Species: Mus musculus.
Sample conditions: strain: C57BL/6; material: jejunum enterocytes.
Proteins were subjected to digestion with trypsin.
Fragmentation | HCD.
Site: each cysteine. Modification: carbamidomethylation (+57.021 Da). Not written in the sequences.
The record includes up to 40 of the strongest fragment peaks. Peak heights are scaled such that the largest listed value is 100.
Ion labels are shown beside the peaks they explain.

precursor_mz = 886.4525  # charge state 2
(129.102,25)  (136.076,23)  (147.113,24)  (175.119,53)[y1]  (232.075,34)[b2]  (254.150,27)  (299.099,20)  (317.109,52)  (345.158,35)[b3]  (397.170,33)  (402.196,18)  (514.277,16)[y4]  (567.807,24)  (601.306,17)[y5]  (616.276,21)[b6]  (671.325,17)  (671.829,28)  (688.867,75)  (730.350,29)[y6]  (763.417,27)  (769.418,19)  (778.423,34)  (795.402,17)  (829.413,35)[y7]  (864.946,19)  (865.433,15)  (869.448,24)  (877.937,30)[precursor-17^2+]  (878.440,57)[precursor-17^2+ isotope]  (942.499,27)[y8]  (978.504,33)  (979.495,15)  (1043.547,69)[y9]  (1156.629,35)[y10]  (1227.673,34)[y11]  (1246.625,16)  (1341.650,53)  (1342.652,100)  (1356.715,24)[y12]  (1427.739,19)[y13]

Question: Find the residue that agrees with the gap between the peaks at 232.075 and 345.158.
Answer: The two peaks differ by 113.083; this matches leucine or isoleucine (L/I), residue mass 113.084.

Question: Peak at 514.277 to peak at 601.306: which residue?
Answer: Spacing 87.029 -> serine (S), residue mass 87.032.

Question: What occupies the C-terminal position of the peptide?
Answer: R (arginine).

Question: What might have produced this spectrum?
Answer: ACLAEAITLVESTHTR (confidence 0.99)

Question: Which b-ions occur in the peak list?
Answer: b2, b3 and b6.

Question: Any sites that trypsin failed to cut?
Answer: Missed sites: 0.

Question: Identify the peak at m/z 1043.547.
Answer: The signal at m/z 1043.547 corresponds to y9, namely the last 9 residues (TLVESTHTR), charge 1+.

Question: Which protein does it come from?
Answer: Methylmalonic aciduria type A homolog, mitochondrial (Mmaa, Q8C7H1), residues 96 to 111.